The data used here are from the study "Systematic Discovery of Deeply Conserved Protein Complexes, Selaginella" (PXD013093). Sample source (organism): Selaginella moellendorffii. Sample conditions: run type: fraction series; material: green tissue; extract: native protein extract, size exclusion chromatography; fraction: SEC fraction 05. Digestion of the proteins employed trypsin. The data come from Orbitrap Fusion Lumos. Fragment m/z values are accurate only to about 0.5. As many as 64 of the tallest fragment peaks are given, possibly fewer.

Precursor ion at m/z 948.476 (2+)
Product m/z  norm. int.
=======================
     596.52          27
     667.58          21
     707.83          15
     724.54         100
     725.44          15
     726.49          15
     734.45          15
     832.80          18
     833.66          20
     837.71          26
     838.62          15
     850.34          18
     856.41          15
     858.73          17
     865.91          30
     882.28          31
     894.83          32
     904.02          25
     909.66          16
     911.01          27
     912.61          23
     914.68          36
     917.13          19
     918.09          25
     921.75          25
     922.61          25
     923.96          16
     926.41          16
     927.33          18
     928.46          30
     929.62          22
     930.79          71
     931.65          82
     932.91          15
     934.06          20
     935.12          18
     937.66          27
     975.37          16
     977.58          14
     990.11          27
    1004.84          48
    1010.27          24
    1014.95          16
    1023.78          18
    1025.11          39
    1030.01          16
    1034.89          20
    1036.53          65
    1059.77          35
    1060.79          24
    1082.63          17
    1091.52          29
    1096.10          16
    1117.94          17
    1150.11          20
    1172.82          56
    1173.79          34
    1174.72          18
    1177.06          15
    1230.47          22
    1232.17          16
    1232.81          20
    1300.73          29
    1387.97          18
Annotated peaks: {"y6": 596.52, "y7 +A": 667.58, "y8 +G": 724.54, "y9 +L": 837.71, "b7": 734.45, "b8 +V": 833.66, "b10 +II": 1059.77, "b11 +L": 1172.82, "b13 +GA": 1300.73, "b14 +S": 1387.97, "y8 isotope": 725.44, "y9 isotope": 838.62, "b10 isotope": 1060.79, "b11 isotope": 1173.79}
Peptide call: (+42.01)-M(+15.99)ESAAADVIILGASGFTGK (probable, 90%)
Modifications: acetylation on the N-terminus and oxidation on M1
Calculated monoisotopic mass: 1894.9346 Da
Bond coverage: 7 of 18
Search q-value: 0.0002